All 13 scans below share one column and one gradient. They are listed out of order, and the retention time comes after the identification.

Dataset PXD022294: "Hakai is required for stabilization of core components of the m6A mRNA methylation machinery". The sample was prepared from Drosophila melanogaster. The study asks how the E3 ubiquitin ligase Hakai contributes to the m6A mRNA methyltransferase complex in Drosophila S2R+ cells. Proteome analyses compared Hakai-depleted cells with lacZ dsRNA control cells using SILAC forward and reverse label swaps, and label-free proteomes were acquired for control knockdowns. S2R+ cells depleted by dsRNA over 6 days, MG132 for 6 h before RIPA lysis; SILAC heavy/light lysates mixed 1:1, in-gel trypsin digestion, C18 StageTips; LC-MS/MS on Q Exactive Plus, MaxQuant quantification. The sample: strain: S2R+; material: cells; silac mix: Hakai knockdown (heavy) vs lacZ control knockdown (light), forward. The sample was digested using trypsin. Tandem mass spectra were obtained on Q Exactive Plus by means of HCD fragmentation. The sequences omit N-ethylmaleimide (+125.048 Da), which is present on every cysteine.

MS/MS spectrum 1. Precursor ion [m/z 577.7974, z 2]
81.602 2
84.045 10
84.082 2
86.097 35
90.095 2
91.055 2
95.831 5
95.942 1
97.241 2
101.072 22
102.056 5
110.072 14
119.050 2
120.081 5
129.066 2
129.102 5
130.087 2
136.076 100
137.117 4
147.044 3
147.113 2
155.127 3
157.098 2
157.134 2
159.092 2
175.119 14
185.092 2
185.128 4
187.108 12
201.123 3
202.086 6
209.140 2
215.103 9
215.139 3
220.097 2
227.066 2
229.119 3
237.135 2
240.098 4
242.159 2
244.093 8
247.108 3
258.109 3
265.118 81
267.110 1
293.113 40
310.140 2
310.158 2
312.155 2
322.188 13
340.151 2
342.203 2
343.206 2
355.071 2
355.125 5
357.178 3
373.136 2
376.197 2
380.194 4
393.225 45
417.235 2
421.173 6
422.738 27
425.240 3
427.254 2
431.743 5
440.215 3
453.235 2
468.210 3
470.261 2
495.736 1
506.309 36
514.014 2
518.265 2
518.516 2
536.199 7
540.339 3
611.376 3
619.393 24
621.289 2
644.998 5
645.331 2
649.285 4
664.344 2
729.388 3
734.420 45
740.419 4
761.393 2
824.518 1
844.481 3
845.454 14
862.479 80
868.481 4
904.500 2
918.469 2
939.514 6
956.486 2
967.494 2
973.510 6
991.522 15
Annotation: immonium E-H2O = 84.05, immonium L/I = 86.10, immonium Q = 101.07, immonium E = 102.06, immonium F = 120.08, immonium Y = 136.08, int. IA-CO = 157.13, y1 = 175.12, int. IA = 185.13, int. DL-CO = 201.12, int. DL = 229.12, int. EQ-H2O = 240.10, int. QD = 244.09, int. EQ = 258.11, a2 = 265.12, b2 = 293.11, y2 = 322.19, int. DLI = 342.20, int. EQD-H2O = 355.13, int. QDL = 357.18, int. EQD = 373.14, y3-NH3 = 376.20, y3 = 393.23, b3 = 421.17, y7-H2O²⁺ = 422.74, y7²⁺ = 431.74, int. QDLI = 470.26, y4 = 506.31, b4 = 536.20, y5 = 619.39, a5 = 621.29, b5 = 649.29, y6 = 734.42, y7-NH3 = 845.45, y7 = 862.48, y8-H2O = 973.51, y8 = 991.52
Match: YEQDLIAFR
Posterior probability: 99%
Elution time: 90.2 minutes

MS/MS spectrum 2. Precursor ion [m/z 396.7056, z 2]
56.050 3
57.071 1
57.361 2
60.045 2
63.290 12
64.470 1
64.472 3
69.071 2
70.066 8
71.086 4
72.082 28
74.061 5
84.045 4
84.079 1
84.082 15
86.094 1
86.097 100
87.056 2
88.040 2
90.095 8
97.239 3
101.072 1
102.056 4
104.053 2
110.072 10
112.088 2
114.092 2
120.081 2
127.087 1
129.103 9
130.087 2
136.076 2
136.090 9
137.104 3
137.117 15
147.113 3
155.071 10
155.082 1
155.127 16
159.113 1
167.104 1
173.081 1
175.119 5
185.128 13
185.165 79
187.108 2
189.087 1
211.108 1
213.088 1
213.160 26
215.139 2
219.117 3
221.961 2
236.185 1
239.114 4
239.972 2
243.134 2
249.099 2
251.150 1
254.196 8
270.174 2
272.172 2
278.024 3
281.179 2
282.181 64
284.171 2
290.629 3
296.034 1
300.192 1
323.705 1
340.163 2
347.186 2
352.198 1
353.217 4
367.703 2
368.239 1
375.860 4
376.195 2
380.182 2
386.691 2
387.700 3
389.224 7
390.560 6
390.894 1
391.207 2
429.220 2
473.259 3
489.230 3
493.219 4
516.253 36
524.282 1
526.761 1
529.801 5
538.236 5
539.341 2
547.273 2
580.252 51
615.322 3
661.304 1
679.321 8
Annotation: immonium S = 60.05, immonium V = 72.08, immonium L/I = 86.10, immonium N = 87.06, immonium M = 104.05, immonium R-NH3 = 112.09, int. VS-CO = 159.11, y1 = 175.12, a2 = 185.17, int. VS = 187.11, b2 = 213.16, b3-H2O = 282.18, y5²⁺ = 290.63, b3 = 300.19, y6²⁺ = 340.16, p-H2O²⁺ = 387.70, y4-CH4SO = 429.22, y4 = 493.22, y5-CH4SO = 516.25, y5 = 580.25, y6-CH4SO = 615.32, y6-H2O = 661.30, y6 = 679.32
Match: IVSGNM(+15.99)R
Posterior probability: 85%
Elution time: 10.2 minutes

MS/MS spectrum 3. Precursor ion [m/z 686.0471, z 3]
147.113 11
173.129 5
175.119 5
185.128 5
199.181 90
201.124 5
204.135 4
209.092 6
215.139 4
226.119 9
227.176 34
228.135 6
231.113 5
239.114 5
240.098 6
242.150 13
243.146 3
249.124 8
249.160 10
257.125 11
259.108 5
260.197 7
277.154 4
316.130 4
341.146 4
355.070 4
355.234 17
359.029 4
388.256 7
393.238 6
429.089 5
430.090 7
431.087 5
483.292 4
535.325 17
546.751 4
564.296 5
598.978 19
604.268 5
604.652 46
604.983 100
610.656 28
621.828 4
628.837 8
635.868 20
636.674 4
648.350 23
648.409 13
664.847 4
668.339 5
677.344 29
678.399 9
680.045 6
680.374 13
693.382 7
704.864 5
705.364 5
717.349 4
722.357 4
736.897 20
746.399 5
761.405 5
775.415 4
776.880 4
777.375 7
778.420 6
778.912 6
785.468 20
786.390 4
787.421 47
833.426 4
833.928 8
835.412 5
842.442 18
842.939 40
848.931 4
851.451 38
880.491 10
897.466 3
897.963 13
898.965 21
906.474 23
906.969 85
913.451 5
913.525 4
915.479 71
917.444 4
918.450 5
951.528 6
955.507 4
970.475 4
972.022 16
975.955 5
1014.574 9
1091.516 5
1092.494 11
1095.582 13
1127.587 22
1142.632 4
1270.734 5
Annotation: y1 = 147.11, a2 = 199.18, b2 = 227.18, int. IQ = 242.15, int. QQ = 257.13, y2 = 260.20, b3 = 355.23, y3 = 388.26, y6²⁺ = 393.24, b4 = 483.29, y4 = 535.33, y15³⁺ = 610.66, y10²⁺ = 635.87, y16³⁺ = 648.35, y5 = 648.41, p-H2O³⁺ = 680.05, p-NH3³⁺ = 680.37, y11²⁺ = 693.38, b12²⁺ = 704.86, b12²⁺ iso1 = 705.36, y12²⁺ = 736.90, b13²⁺ = 761.41, y13-H2O²⁺ = 778.42, y13-NH3²⁺ = 778.91, y6 = 785.47, y13²⁺ = 787.42, y14-H2O²⁺ = 842.44, y14-NH3²⁺ = 842.94, y14²⁺ = 851.45, b8-NH3 = 897.47, b15²⁺ = 898.97, y15-H2O²⁺ = 906.47, y15-NH3²⁺ = 906.97, y7 = 913.53, y15²⁺ = 915.48, b16²⁺ = 955.51, y16²⁺ = 972.02, y8 = 1014.57, y9 = 1142.63, y10 = 1270.73
Match: IIQQTSDKQTQHLFQLK
Posterior probability: 99%
Elution time: 64.7 minutes

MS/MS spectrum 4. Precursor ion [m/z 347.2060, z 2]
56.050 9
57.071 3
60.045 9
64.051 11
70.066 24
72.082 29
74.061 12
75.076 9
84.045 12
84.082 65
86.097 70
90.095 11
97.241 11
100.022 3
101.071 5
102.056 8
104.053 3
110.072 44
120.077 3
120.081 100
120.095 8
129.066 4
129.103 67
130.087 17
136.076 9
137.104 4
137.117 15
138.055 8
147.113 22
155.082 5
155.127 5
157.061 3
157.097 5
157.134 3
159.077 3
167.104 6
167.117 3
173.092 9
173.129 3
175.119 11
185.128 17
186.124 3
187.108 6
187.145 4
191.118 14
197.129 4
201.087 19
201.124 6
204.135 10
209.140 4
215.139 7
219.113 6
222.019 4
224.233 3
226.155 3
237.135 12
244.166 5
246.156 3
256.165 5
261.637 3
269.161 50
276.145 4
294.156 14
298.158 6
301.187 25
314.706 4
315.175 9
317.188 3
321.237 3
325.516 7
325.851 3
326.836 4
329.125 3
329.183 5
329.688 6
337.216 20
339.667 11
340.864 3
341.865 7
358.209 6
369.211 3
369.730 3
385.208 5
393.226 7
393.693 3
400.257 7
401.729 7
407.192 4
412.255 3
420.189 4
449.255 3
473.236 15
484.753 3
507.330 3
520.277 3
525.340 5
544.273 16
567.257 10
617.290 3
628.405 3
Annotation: immonium P = 70.07, immonium V = 72.08, immonium K-NH3 = 84.08, immonium H = 110.07, a2 = 129.10, y1-NH3 = 130.09, y1 = 147.11, b2 = 157.10, y2-H2O = 186.12, y2-NH3 = 187.11, y2 = 204.14, y5²⁺ = 269.16, b3-H2O = 276.15, b3 = 294.16, y3 = 301.19, b4 = 393.23, y4 = 400.26
Match: GVHVPGK
Posterior probability: 95%
Elution time: 15.0 minutes

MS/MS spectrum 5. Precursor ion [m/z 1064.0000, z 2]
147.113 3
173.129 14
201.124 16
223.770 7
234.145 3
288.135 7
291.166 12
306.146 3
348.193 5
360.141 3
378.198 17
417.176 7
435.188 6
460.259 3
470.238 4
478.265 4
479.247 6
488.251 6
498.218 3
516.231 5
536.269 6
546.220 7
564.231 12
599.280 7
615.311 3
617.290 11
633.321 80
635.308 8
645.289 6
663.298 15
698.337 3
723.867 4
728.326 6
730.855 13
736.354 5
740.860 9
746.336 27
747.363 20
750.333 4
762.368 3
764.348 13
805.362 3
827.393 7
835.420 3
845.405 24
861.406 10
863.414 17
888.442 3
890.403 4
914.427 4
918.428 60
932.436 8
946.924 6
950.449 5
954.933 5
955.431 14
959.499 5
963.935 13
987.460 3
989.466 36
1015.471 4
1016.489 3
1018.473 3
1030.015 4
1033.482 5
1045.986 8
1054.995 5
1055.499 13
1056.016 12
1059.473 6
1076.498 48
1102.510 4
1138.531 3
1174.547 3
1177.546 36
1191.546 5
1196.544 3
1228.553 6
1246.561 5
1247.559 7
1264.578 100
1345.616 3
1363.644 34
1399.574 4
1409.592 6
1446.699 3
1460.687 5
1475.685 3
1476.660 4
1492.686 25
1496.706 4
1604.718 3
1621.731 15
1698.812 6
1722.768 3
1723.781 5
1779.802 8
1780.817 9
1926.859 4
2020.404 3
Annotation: y1 = 147.11, a2 = 173.13, b2 = 201.12, y2 = 234.15, int. FGT-H2O = 288.14, y3 = 291.17, int. FGT = 306.15, b3 = 348.19, int. TEE = 360.14, y4 = 378.20, int. FGTE = 435.19, y5 = 479.25, b5-H2O = 488.25, y6 = 536.27, y7-H2O = 615.31, b6-H2O = 617.29, y7 = 633.32, b6 = 635.31, a7 = 736.35, b7-H2O = 746.34, y8 = 747.36, b7 = 764.35, a8 = 835.42, b8-H2O = 845.41, y9 = 861.41, b8 = 863.41, y19²⁺ = 890.40, y10 = 918.43, b9-H2O = 932.44, b9 = 950.45, y20-H2O²⁺ = 954.93, y20-NH3²⁺ = 955.43, y20²⁺ = 963.94, y11 = 989.47, b10-H2O = 1033.48, p-H2O²⁺ = 1055.00, y12-NH3 = 1059.47, y12 = 1076.50, b11 = 1138.53, y13 = 1177.55, b12-H2O = 1191.55, y14-H2O = 1246.56, y14-NH3 = 1247.56, y14 = 1264.58, y15 = 1363.64, b15-H2O = 1476.66, y16 = 1492.69, y17-NH3 = 1604.72, y17 = 1621.73, y18 = 1722.77, y18 iso1 = 1723.78, y19 = 1779.80, y19 iso1 = 1780.82, y20 = 1926.86
Match: TVFGTEEVSTSAGNNPGTSGSK
Posterior probability: 99%
Elution time: 62.7 minutes

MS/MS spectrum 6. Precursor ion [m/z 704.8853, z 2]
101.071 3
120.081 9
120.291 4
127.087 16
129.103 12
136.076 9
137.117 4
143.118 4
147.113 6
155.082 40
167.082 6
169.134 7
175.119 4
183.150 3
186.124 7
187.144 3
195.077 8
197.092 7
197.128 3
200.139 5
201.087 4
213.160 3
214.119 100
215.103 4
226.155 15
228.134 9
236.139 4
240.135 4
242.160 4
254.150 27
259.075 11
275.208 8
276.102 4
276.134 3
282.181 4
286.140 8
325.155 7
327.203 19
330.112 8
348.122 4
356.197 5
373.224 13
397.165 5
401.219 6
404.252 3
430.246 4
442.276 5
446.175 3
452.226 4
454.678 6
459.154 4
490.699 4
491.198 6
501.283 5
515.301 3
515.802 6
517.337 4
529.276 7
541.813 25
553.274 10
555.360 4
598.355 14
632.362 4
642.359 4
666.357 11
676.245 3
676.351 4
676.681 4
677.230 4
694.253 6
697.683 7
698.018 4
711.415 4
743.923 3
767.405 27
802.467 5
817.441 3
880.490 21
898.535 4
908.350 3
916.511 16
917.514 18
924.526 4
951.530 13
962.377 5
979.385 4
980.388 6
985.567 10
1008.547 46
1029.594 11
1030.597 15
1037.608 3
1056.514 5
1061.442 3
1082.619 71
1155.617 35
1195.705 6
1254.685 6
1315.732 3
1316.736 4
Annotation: immonium F = 120.08, a2 = 127.09, immonium Y = 136.08, b2 = 155.08, y1 = 175.12, a3 = 226.16, b3-H2O = 236.14, b3 = 254.15, int. FGA = 276.13, a4 = 373.22, b4 = 401.22, y3 = 452.23, a6 = 501.28, b6 = 529.28, y4 = 553.27, b7 = 642.36, y5 = 666.36, y6 = 767.41, y7 = 880.49, y8 = 951.53, y9 = 1008.55, y10 = 1155.62, y11 = 1254.69
Match: GPVFGALTITNYR
Posterior probability: 99%
Elution time: 114.5 minutes

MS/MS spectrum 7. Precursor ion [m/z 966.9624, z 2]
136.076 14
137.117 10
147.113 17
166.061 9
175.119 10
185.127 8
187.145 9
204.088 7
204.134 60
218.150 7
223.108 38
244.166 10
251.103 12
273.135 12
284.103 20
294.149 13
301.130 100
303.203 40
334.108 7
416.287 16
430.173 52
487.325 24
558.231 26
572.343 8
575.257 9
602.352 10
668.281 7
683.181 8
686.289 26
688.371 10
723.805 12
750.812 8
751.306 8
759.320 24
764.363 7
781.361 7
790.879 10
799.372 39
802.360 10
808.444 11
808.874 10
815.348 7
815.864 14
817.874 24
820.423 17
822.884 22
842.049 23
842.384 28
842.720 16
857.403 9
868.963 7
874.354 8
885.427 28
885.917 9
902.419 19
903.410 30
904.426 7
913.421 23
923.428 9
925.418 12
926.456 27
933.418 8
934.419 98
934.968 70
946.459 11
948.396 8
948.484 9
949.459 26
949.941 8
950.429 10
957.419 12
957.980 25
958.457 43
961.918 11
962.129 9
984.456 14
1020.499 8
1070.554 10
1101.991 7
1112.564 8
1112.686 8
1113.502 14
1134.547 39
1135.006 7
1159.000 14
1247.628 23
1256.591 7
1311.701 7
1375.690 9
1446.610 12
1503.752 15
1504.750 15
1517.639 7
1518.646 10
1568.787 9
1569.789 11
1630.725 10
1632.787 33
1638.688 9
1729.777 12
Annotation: immonium Y = 136.08, y1 = 147.11, int. AL = 185.13, y2 = 204.13, a2 = 273.14, b2 = 301.13, y3 = 303.20, int. AM(+15.99)D = 334.11, y4 = 416.29, b3 = 430.17, y5 = 487.33, b4 = 558.23, y6 = 602.35, b5-H2O = 668.28, b5 = 686.29, b12²⁺ = 723.81, b13-NH3²⁺ = 750.81, b13²⁺ = 759.32, b6-H2O = 781.36, b6 = 799.37, b14²⁺ = 815.86, y8 = 820.42, y16²⁺ = 885.43, b7 = 913.42, y9 = 949.46, p-NH3²⁺ = 958.46, b8 = 984.46, y10 = 1020.50, y11-CH4SO = 1070.55, b9 = 1113.50, y11 = 1134.55, y12 = 1247.63, y13-CH4SO = 1311.70, y13 = 1375.69, b12 = 1446.61, y14 = 1503.75, y14 iso1 = 1504.75, b13 = 1517.64, b13 iso1 = 1518.65, y15-CH4SO = 1568.79, y15-CH4SO iso1 = 1569.79, b14 = 1630.73, y15 = 1632.79, b15 = 1729.78
Match: YHEQQLNAEAM(+15.99)DALVGK
Posterior probability: 99%
Elution time: 68.3 minutes

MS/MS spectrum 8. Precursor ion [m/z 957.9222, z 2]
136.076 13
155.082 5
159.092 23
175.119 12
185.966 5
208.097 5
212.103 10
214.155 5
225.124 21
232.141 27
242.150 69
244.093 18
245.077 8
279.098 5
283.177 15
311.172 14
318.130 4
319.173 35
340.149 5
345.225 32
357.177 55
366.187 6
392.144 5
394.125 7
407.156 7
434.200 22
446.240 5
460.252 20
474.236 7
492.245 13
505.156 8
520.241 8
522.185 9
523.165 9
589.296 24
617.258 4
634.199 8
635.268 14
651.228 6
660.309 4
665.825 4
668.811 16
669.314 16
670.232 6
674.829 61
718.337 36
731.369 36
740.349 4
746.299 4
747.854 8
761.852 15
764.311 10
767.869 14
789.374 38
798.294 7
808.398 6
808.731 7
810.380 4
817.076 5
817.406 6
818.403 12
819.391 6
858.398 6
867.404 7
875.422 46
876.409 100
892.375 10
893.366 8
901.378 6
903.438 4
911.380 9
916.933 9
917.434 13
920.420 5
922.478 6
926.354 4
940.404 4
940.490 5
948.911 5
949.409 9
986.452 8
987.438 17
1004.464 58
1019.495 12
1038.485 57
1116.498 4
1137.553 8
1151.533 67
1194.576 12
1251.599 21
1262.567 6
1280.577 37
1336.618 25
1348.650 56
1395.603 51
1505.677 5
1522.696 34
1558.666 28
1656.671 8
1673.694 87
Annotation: immonium Y = 136.08, y1 = 175.12, a2 = 214.16, b2-NH3 = 225.12, y2 = 232.14, b2 = 242.15, int. QD = 244.09, int. DE = 245.08, int. DY = 279.10, b3-NH3 = 340.15, y3 = 345.23, b3 = 357.18, int. DEF = 392.14, int. DYD = 394.13, int. QDY = 407.16, y4 = 460.25, a4 = 492.25, b4 = 520.24, int. QDYD = 522.19, int. DYDE = 523.17, y5 = 589.30, b5-H2O = 617.26, b5 = 635.27, y6 = 718.34, b6-H2O = 746.30, b6 = 764.31, y7 = 789.37, y8-H2O = 858.40, y8 = 876.41, y15-H2O²⁺ = 892.38, b7-H2O = 893.37, y15²⁺ = 901.38, b7 = 911.38, p-H2O²⁺ = 948.91, p-NH3²⁺ = 949.41, y9-H2O = 986.45, y9-NH3 = 987.44, y9 = 1004.46, y10 = 1151.53, y11-H2O = 1262.57, y11 = 1280.58, y12 = 1395.60, y13 = 1558.67, y14-NH3 = 1656.67, y14 = 1673.69
Match: IQDYDEFQSAEEDLGR
Posterior probability: 99%
Elution time: 99.2 minutes

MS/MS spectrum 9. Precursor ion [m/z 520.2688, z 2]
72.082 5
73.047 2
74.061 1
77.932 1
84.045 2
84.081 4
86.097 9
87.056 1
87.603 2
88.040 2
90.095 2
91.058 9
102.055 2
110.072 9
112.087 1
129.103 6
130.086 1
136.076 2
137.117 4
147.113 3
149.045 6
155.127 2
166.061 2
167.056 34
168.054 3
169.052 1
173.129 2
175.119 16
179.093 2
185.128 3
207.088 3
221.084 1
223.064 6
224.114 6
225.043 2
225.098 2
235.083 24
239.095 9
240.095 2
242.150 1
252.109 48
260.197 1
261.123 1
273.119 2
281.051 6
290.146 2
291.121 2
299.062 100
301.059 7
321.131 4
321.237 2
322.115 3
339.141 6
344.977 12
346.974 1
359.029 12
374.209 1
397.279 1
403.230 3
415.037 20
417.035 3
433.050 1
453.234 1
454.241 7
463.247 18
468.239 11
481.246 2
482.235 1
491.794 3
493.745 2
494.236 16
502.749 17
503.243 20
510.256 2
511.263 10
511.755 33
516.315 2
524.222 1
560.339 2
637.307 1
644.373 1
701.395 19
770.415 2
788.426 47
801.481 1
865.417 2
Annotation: immonium Q-NH3 = 84.05, immonium L/I = 86.10, a1 = 87.06, immonium D = 88.04, immonium H = 110.07, immonium R-NH3 = 112.09, y1 = 175.12, int. HS-H2O = 207.09, a2 = 224.11, int. HS = 225.10, b2-NH3 = 235.08, int. QL = 242.15, b2 = 252.11, y2-NH3 = 273.12, y2 = 290.15, b3-H2O = 321.13, b3-NH3 = 322.12, b3 = 339.14, y3 = 403.23, y8-H2O²⁺ = 454.24, y8²⁺ = 463.25, p-H2O²⁺ = 511.26, p-NH3²⁺ = 511.76, y4 = 516.32, b5 = 524.22, b6 = 637.31, y5 = 644.37, y6 = 701.40, y7-H2O = 770.42, y7 = 788.43, b8 = 865.42
Match: NHSGQLLDR
Posterior probability: 99%
Elution time: 19.9 minutes

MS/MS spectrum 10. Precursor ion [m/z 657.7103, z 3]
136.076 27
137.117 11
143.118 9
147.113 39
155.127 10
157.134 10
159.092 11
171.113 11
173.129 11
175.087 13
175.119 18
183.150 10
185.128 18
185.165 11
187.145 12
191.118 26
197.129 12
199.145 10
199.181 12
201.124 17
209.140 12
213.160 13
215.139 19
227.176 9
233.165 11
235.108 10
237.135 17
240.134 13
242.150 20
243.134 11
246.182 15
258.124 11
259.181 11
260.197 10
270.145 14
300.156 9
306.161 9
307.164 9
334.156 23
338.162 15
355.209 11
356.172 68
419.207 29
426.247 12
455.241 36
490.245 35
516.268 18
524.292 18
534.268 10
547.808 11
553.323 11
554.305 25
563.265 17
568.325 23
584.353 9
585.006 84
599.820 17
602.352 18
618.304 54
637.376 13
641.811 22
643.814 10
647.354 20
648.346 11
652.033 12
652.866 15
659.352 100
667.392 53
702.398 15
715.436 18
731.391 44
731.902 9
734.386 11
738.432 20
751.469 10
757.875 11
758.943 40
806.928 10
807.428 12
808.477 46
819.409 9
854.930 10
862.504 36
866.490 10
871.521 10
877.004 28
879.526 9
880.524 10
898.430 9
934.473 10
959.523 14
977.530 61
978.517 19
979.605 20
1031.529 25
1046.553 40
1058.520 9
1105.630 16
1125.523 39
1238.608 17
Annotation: y1 = 147.11, a2 = 191.12, y2 = 246.18, b3-H2O = 338.16, b3 = 356.17, b4 = 455.24, y9²⁺ = 553.32, b5 = 568.33, y15³⁺ = 585.01, y5 = 602.35, p-NH3³⁺ = 652.03, y11²⁺ = 652.87, b6 = 667.39, y12²⁺ = 702.40, y6 = 715.44, b7 = 738.43, y13²⁺ = 758.94, b14²⁺ = 806.93, b14²⁺ iso1 = 807.43, y14²⁺ = 808.48, y7 = 862.50, b8 = 866.49, y15²⁺ = 877.00, y8-H2O = 959.52, y8 = 977.53, y9 = 1105.63
Match: AFHVLVAQKDFINELVK
Posterior probability: 99%
Elution time: 119.3 minutes

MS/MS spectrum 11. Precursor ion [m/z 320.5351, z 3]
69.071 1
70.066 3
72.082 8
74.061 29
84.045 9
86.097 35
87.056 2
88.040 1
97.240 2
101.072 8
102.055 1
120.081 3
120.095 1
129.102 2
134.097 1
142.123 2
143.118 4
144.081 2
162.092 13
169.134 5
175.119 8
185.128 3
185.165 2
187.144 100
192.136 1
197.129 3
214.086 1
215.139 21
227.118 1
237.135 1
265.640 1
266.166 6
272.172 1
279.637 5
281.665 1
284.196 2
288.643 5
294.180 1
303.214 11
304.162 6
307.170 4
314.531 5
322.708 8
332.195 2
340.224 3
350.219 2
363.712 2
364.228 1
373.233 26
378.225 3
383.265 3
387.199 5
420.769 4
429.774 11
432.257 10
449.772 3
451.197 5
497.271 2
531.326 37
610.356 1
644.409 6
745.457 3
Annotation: immonium V = 72.08, a1 = 74.06, immonium E-H2O = 84.05, immonium L/I = 86.10, immonium E = 102.06, y1 = 175.12, a2 = 187.14, b2-H2O = 197.13, b2 = 215.14, y4²⁺ = 266.17, y2 = 303.21, p-H2O³⁺ = 314.53, y5²⁺ = 322.71, y6-H2O²⁺ = 364.23, y6²⁺ = 373.23, y7-H2O²⁺ = 420.77, y7²⁺ = 429.77, y3 = 432.26, y4 = 531.33, y5 = 644.41, y6 = 745.46
Match: TLTIVEKR
Posterior probability: 99%
Elution time: 31.2 minutes

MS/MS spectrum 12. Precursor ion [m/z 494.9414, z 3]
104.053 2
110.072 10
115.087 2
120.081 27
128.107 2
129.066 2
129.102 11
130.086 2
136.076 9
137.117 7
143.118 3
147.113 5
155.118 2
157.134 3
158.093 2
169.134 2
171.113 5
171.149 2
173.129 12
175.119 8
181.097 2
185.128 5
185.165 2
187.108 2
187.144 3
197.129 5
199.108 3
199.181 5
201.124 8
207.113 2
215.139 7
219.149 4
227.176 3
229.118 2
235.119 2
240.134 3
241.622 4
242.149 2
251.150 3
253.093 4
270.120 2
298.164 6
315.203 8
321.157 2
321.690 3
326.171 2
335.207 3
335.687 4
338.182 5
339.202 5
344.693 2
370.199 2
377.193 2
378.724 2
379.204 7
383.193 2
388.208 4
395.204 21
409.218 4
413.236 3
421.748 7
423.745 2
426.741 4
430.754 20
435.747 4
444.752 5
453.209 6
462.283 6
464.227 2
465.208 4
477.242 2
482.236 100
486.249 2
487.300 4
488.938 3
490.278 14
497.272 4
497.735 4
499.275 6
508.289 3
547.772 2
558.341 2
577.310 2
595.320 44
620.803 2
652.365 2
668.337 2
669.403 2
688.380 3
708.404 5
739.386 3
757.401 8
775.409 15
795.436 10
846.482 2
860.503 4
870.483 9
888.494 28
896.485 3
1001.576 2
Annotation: immonium H = 110.07, immonium Y = 136.08, y1-NH3 = 158.09, int. PT-CO = 171.11, int. SI-CO = 173.13, y1 = 175.12, int. PT-H2O = 181.10, int. PT = 199.11, int. II-CO = 199.18, int. SI = 201.12, int. II = 227.18, int. HP = 235.12, b2 = 240.13, y4²⁺ = 241.62, int. IH = 251.15, y5²⁺ = 298.16, y2-NH3 = 321.16, b3-H2O = 335.21, b6-H2O²⁺ = 335.69, y2 = 338.18, b6²⁺ = 344.69, y3-H2O = 377.19, b7-H2O²⁺ = 379.20, b7²⁺ = 388.21, y3 = 395.20, b8-H2O²⁺ = 435.75, b8²⁺ = 444.75, a4 = 462.28, y4-H2O = 464.23, y4-NH3 = 465.21, y4 = 482.24, p-H2O³⁺ = 488.94, b4 = 490.28, y9²⁺ = 497.27, y5-H2O = 577.31, y5 = 595.32, b6 = 688.38, y6 = 708.40, b7-H2O = 757.40, b7 = 775.41, y7 = 795.44, a8 = 860.50, b8-H2O = 870.48, b8 = 888.49, y8 = 896.49, b9 = 1001.58
Match: (-17.03)-QKIHPTSIISGYR
Posterior probability: 99%
Elution time: 71.4 minutes

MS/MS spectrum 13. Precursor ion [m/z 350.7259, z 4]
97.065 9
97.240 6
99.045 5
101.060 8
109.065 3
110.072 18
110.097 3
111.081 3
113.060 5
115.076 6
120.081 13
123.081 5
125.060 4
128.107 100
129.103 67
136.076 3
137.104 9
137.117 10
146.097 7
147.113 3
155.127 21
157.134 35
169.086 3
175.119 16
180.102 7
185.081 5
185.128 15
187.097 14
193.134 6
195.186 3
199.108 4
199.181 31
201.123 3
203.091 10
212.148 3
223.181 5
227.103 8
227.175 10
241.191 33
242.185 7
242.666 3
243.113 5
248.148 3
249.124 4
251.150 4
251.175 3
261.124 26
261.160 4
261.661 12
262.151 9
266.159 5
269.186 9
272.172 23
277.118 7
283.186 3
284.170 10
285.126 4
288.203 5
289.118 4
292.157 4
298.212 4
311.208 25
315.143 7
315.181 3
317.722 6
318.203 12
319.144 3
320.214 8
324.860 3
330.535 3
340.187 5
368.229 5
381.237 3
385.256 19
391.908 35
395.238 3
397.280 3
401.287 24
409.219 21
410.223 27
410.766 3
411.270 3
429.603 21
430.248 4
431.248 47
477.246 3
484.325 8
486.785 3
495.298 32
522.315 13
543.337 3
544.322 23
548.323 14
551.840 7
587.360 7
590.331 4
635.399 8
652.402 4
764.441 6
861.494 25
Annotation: immonium H = 110.07, y1 = 175.12, y3²⁺ = 193.13, a2 = 199.18, b2 = 227.18, y4²⁺ = 261.66, y2 = 272.17, b3 = 298.21, y5²⁺ = 318.20, y8³⁺ = 330.54, int. PEL = 340.19, y9³⁺ = 368.23, y3 = 385.26, y10³⁺ = 391.91, y11³⁺ = 429.60, y7²⁺ = 431.25, int. PELH = 477.25, y8-NH3²⁺ = 486.79, y8²⁺ = 495.30, y4 = 522.32, y9²⁺ = 551.84, y10²⁺ = 587.36, int. PELHL = 590.33, y5 = 635.40, y6 = 764.44, y7 = 861.49
Match: LLALKPELHLPR
Posterior probability: 99%
Elution time: 89.1 minutes